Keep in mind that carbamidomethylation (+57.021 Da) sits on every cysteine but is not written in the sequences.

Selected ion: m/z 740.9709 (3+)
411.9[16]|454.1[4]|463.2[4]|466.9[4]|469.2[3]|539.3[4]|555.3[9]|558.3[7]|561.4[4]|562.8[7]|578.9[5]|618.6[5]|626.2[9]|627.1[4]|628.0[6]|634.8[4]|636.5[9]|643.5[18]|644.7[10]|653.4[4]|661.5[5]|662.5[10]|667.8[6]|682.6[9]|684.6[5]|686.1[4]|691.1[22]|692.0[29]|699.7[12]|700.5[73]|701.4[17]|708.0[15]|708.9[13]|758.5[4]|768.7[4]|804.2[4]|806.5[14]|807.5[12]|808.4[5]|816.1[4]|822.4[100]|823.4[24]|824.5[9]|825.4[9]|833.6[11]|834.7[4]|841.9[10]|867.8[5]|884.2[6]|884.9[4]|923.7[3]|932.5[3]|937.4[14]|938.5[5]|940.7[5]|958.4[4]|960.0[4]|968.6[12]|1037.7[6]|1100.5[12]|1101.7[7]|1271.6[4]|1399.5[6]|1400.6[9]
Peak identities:
578.9,y10^2
1271.6,y11
636.5,y11^2
1399.5,y12
700.5,y12^2
411.9,b8^2
804.2,b8-H2O
958.4,b18-H2O^2
ID: YNDEGGGEQDTEAYDMSALR
Match confidence: fairly confident
Theoretical neutral mass: 2219.8913 Da
Explained intensity: 18%
Cleavages seen: 3 of 19
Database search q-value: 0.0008
Protein match: Cadherin-22 (CDH22, Q9UJ99)
Protein positions: 670-689
Protein's organism: Homo sapiens
Order not fixed by the main ion series: Y1-E8, T11-R20

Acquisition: The sample material stems from Homo sapiens. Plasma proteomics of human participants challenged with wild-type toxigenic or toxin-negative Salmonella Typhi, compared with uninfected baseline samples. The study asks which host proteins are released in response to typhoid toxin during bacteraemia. Conditions of this sample: material: blood plasma, immunodepleted of 14 abundant proteins. The sample was digested using trypsin. Measured on LTQ Orbitrap Elite (CID). Fragment masses are of low resolution, good to about 0.5 m/z.